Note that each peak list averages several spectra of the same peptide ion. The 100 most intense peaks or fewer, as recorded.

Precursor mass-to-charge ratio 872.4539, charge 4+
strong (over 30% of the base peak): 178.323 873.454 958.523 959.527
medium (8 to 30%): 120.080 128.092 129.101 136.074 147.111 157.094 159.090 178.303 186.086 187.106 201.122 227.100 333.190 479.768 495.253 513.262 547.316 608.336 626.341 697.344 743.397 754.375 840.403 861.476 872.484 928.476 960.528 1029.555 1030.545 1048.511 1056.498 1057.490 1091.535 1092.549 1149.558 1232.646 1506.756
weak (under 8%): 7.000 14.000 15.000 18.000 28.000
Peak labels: y1 = 147.111, y2 = 333.190, y4 = 547.316, y7 = 861.476, y8 = 958.523, y8++ = 479.768, y9 = 1029.555, b7 = 743.397, b9 = 928.476, b10 = 1091.535, y1-H2O = 129.101, b8-NH3 = 840.403, internal NA = 186.086, internal PE = 227.100, internal PSNLT = 513.262, internal PSNLTI = 626.341, internal PM[+15.9949]LPEL = 697.344, Imm-Y = 136.074, Imm-W = 159.090, y8 13C = 959.527, y8 13C2 = 960.528, y9 13C = 1030.545, b10 13C = 1092.549
Call: KASQNTLNAYGPM[+15.9949]LPELLGGSADLAPSNLTIWK (0.90)
PTMs: oxidation on M13; Molecular formula: C155H248N40O49S; Calculated mass: 3485.7865 Da; Bonds covered: 9 of 32; Protein's organism: Escherichia coli; Order not shown by the fragments: K1-L7, N8-A9, G11-L24, S27-L29, T30-I31

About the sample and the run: The sample derives from Escherichia coli. Fragmentation by HCD.